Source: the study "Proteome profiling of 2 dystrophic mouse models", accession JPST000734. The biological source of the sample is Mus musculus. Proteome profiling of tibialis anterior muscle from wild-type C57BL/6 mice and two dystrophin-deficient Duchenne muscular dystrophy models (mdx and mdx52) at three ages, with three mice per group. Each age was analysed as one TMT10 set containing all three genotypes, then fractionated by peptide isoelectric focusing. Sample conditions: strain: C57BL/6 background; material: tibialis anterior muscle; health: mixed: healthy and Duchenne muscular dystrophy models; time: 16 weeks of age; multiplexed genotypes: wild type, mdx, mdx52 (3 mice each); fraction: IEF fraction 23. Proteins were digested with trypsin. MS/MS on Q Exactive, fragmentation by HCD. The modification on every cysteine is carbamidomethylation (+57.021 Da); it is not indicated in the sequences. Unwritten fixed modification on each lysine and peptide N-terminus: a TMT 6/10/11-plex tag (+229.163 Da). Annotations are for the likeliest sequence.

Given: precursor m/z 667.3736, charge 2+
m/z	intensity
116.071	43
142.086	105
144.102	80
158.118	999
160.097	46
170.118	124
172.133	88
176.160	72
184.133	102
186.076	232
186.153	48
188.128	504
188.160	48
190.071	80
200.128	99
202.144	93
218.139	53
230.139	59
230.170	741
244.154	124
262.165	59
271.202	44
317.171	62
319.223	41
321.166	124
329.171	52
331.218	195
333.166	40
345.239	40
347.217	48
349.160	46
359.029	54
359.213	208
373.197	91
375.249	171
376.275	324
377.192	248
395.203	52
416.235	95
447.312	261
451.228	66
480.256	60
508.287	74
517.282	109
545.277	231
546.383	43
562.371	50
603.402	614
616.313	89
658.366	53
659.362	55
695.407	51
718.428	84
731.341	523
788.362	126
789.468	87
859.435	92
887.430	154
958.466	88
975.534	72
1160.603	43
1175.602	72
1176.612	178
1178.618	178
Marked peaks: 230.17 cleaved tag; 603.40 y4; 731.34 b5; 376.28 y1; 447.31 y2; 545.28 b3; 359.21 b1; 331.22 a1; 887.43 b7; 788.36 b6; 517.28 a3; 416.24 b2; 859.44 a7; 616.31 b4; 958.47 b8; 789.47 y6; 718.43 y5; 975.53 y8; 658.37 p-18^2+; 546.38 y3
Likeliest peptide: EGEAN[+0.9840]GVAK
Probability correct: 99%
Mods: deamidation on N5; Molecular formula: C51[13C]8H98N12[15N]2O20; Cleavages seen: 8 of 8; Source protein: Signal transducer and activator of transcription 1 (Stat1, P42225); Location: 181-189; Measured neutral mass: 1332.733 Da; Order not fixed by the main ion series: none